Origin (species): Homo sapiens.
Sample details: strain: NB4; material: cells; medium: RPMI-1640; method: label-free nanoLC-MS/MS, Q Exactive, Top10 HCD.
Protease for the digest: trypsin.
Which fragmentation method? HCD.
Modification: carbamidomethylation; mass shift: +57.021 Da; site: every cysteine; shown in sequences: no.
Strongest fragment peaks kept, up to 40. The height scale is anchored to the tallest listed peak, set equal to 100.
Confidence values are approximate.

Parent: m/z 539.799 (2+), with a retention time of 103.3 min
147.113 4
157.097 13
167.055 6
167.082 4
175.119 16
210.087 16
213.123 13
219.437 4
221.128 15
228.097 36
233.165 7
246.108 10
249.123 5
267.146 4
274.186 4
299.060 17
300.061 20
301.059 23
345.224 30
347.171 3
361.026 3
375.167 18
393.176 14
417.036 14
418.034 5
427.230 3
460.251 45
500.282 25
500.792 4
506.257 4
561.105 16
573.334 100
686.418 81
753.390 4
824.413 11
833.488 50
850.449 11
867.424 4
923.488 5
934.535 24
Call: [Carbamyl]-TTFLLDAVR (prob. 99%)
Molecular formula: C48H79N13O15
Calculated monoisotopic mass: 1077.5819 Da
Backbone bonds with an ion: 8 of 8
From protein: Ran-binding protein 6 (RANBP6, O60518)
Residues: 50-58
Species: Homo sapiens
Precursor neutral mass: 1077.583 Da
Residues the ladder does not order: none
Peak annotations: {"y5+": 573.334, "y6+": 686.418, "y7+": 833.488, "y4+": 460.251, "b2-H2O+": 228.097, "y3+": 345.224, "y8+": 934.535, "b3-H2O+": 375.167, "y1+": 175.119, "internal-TF-CO": 221.128, "b3+": 393.176, "b2+": 246.108, "internal-TF": 249.123, "y2+": 274.186, "b4+": 506.257}